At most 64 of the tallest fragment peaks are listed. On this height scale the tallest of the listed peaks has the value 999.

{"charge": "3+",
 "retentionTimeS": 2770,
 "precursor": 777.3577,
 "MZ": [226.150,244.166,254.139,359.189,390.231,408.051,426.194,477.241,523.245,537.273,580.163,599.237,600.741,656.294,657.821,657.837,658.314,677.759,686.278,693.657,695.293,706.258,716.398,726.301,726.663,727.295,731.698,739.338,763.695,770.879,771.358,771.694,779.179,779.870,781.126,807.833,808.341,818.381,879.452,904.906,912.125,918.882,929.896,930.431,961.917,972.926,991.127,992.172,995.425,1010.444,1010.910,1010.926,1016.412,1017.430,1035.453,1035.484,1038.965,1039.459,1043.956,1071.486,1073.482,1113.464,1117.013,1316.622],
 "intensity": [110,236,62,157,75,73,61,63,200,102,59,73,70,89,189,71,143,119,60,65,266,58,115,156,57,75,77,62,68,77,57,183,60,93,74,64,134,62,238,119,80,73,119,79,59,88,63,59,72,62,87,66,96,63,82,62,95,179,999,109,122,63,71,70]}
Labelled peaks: 244.166 -> y2 +PK, 359.189 -> y3 +D, 716.398 -> y6 +MLL, 879.452 -> y7 +Y, 537.273 -> y9^2 +GH, 657.837 -> y12^2 +PGS, 818.381 -> y15^2 +FSS, 961.917 -> y18^2 +DGD, 1010.444 -> y19^2 +P, 1038.965 -> y20^2 +G, 1117.013 -> y22^2 +GV, 523.245 -> b6, 695.293 -> b8 +GD, 1016.412 -> b11 +FSS, 1113.464 -> b12 +P, 726.301 -> b16^2, 807.833 -> b17^2 +Y, 929.896 -> b19^2 +ML, 1043.956 -> b21^2 +LD, 226.150 -> a3, 771.358 -> parent-H2O^3, 771.694 -> parent-NH3^3, 1039.459 -> y20^2+i
Proposed peptides: {"PGVGPDGDFSSPGSGHYMLLDPK": "firm"}
Modifications: none
Molecular formula: C103H152N26O34S
Intensity explained: 53%
Observed mass: 2329.051 Da

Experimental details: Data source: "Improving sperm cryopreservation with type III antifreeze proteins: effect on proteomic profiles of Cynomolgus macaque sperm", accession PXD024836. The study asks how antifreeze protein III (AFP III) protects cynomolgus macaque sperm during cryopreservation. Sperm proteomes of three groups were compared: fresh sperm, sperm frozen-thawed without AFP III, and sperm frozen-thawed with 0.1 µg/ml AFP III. Conditions of this sample: organism: Macaca fascicularis; material: sperm. Digestion: trypsin. Spectra from timsTOF Pro.